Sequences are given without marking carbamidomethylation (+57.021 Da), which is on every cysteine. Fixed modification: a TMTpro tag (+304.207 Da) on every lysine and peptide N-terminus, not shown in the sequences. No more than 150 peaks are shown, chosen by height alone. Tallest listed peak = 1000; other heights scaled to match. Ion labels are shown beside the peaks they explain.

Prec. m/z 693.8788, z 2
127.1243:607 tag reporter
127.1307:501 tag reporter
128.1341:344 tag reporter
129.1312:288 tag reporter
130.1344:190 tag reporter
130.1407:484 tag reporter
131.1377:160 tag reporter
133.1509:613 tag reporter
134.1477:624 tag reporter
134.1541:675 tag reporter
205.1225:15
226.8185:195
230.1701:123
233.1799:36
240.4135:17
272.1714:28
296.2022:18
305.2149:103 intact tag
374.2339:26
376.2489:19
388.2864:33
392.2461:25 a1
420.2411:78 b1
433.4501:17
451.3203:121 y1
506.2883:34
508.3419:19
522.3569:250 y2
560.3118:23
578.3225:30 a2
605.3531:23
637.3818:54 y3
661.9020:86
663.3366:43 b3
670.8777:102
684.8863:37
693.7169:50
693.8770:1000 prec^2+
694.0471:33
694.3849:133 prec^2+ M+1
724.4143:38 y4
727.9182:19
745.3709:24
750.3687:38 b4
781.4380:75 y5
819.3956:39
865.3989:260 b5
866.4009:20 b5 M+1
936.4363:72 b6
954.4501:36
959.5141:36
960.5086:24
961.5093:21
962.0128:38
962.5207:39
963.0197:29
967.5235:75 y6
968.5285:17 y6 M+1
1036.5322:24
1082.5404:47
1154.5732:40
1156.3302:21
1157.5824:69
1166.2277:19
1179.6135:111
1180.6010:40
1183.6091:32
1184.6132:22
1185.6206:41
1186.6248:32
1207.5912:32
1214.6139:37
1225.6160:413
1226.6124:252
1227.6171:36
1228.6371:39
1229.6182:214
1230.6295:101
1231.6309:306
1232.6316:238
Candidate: S[Formyl]WGSDAK (90%)
Modifications: formylation on S1
Molecular formula: C49[13C]14H97N11[15N]4O19
Mass error: -0.4 ppm
Intensity explained: 67%
Backbone bonds with an ion: 6 of 6
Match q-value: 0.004
Observed mass: 1385.743 Da
Order not fixed by the main ion series: none

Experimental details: Proteins were subjected to digestion with trypsin. For these measurements the instrument was Orbitrap Fusion Lumos.